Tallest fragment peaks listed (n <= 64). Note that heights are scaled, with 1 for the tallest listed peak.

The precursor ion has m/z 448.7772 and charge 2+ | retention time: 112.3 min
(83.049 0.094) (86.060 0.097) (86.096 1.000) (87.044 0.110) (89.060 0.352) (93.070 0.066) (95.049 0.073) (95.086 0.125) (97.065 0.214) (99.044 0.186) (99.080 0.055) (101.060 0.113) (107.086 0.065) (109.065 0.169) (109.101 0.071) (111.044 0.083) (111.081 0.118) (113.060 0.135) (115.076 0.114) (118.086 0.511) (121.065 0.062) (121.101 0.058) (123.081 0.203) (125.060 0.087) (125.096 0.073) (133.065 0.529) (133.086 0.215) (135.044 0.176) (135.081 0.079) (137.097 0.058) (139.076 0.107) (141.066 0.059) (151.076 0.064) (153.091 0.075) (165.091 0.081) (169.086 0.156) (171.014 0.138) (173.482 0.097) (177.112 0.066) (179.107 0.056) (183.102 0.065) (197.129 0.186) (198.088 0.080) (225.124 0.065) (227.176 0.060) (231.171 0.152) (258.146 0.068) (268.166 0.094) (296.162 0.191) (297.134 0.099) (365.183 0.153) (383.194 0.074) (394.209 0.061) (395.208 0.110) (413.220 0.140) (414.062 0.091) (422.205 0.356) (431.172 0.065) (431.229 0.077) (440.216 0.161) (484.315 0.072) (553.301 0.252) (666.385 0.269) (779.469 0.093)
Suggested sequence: (pyro)-QLASGLLLV
Estimated confidence: high
Other possibilities: none close
Formula: C42H73N9O12
Monoisotopic mass: 895.5379 Da
Share of listed intensity explained: 39%
Residues the ladder does not order: Q1-L2
What each peak is: {"86.10": "imm. L/I", "118.09": "y(1)", "197.13": "a(2)", "225.12": "b(2)", "231.17": "y(2)", "258.15": "internal SGL", "268.17": "a(3)", "296.16": "b(3)", "365.18": "b(4)-H2O", "383.19": "b(4)", "422.21": "b(5)-H2O", "440.22": "b(5)", "553.30": "b(6)", "666.39": "b(7)", "779.47": "b(8)"}

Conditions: The sample analysed here came from Homo sapiens. Sample details: run type: fraction series; strain: SK-N-MC expressing HLA-A*02:01; material: cells; health: Ewing sarcoma; treatment: interferon gamma; dose: 100 IU/mL; time: 24 h; extract: HLA class I peptides (bb7.2 immunoprecipitation); fraction: 2. Data were acquired on peptides that had not been treated with a protease. Acquired on Orbitrap Fusion with HCD.